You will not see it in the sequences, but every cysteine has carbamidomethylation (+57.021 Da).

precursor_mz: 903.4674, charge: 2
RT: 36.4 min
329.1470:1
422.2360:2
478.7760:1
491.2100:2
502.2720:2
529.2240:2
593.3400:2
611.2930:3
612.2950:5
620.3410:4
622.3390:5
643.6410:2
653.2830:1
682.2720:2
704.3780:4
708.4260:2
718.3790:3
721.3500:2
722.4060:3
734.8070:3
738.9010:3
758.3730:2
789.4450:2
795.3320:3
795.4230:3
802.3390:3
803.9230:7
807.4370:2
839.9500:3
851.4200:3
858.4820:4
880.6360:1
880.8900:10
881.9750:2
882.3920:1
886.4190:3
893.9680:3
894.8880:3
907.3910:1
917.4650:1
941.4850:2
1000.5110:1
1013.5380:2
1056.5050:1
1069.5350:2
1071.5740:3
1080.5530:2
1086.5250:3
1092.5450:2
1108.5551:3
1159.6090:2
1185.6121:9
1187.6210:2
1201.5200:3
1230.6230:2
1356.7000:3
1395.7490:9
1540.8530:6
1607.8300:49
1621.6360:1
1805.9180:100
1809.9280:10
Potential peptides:
1. AGAPNPIVSLQFYDVSK | very likely
Calculated monoisotopic mass: 1804.9359 Da
Intensity explained: 13%
Organism: Periconia digitata
Neutral mass: 1804.920 Da
Order not fixed by the main ion series: A1-A3, P4-N5, P6-I7, Y13-K17
Peak identities:
329.1470:1 = unassigned
422.2360:2 = unassigned
478.7760:1 = unassigned
491.2100:2 = unassigned
502.2720:2 = unassigned
529.2240:2 = unassigned
593.3400:2 = unassigned
611.2930:3 = y5
612.2950:5 = unassigned
620.3410:4 = unassigned
622.3390:5 = unassigned
643.6410:2 = unassigned
653.2830:1 = unassigned
682.2720:2 = unassigned
704.3780:4 = unassigned
708.4260:2 = unassigned
718.3790:3 = unassigned
721.3500:2 = unassigned
722.4060:3 = unassigned
734.8070:3 = unassigned
738.9010:3 = unassigned
758.3730:2 = y6
789.4450:2 = unassigned
795.3320:3 = unassigned
795.4230:3 = y14-NH3++
802.3390:3 = unassigned
803.9230:7 = y14++
807.4370:2 = b9
839.9500:3 = unassigned
851.4200:3 = unassigned
858.4820:4 = unassigned
880.6360:1 = unassigned
880.8900:10 = unassigned
881.9750:2 = unassigned
882.3920:1 = unassigned
886.4190:3 = y7
893.9680:3 = unassigned
894.8880:3 = unassigned
907.3910:1 = unassigned
917.4650:1 = unassigned
941.4850:2 = unassigned
1000.5110:1 = unassigned
1013.5380:2 = unassigned
1056.5050:1 = unassigned
1069.5350:2 = y9-NH3
1071.5740:3 = unassigned
1080.5530:2 = unassigned
1086.5250:3 = y9
1092.5450:2 = unassigned
1108.5551:3 = unassigned
1159.6090:2 = unassigned
1185.6121:9 = y10
1187.6210:2 = unassigned
1201.5200:3 = unassigned
1230.6230:2 = unassigned
1356.7000:3 = unassigned
1395.7490:9 = y12
1540.8530:6 = unassigned
1607.8300:49 = unassigned
1621.6360:1 = unassigned
1805.9180:100 = unassigned
1809.9280:10 = unassigned

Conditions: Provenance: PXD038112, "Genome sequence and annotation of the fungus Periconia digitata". The sample material stems from Periconia digitata. Sample conditions: strain: Y3 (CNCM I-4278); material: mycelium. The protein sample was treated with trypsin for digestion. Measured on timsTOF Pro.